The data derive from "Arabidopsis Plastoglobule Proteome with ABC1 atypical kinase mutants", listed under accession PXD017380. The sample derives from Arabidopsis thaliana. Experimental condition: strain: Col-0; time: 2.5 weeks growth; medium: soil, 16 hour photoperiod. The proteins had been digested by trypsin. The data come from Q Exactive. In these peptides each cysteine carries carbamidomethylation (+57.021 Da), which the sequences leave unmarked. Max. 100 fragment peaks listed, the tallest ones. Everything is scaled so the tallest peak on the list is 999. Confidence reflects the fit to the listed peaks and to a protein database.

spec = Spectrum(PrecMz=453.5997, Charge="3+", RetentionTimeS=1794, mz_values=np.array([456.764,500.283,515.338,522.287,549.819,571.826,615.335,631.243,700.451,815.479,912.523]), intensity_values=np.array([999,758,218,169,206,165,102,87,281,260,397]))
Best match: FLVSPDGKVLQR - 0.99
Modifications: none
Molecular formula: C62H103N17O17
Monoisotopic mass: 1357.7718 Da
Observed mass: 1357.777 Da
Order taken from the database: F1-L2, G7-K8, V9-R12
Assigned peaks:
456.764: y8++
500.283: y9++
515.338: y4
549.819: y10++
700.451: y6
815.479: y7
912.523: y8